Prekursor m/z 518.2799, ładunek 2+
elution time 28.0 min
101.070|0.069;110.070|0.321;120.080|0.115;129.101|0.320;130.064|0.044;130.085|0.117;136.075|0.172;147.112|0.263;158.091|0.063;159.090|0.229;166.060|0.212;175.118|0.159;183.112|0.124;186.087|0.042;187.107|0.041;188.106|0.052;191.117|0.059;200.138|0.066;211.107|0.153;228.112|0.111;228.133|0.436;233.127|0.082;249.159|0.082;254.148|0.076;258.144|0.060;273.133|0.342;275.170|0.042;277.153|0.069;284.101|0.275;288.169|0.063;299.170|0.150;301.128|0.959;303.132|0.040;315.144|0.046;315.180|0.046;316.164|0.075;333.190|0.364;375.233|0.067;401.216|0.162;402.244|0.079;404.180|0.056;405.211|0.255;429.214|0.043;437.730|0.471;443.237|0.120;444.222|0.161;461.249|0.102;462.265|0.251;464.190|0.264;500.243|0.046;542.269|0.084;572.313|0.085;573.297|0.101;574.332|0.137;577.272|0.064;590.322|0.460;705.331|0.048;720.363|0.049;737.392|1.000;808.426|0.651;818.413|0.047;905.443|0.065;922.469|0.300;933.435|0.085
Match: LNAFQSSLR - very strong, 99%
Molecular formula: C45H74N14O14
Precursor mass error: -5.4 ppm
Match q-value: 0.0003
Source protein: Phenazine biosynthesis protein PhzF family (Fjoh_2294, A5FHK5)
Protein positions: 228-236
Order not fixed by the main ion series: S7-L8
Fragment annotation: 737.39 = y6; 808.43 = y7; 590.32 = y5; 228.13 = b2; 922.47 = y8; 462.27 = y4; 175.12 = y1; 211.11 = b2-17; 299.17 = b3; 120.08 = Imm-F; 573.30 = y5-17; 572.31 = y5-18; 101.07 = Imm-Q; 375.23 = y3; 200.14 = a2; 905.44 = y8-17; 158.09 = y1-17; 720.36 = y6-17; 429.21 = b4-17

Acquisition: Species of origin: Flavobacterium johnsoniae UW101. Recorded for this sample: strain: UW101; material: soluble fraction; extract: SDS-PAGE gel bands, trypsin digest. Digestion: trypsin. Measured on Orbitrap Fusion Lumos.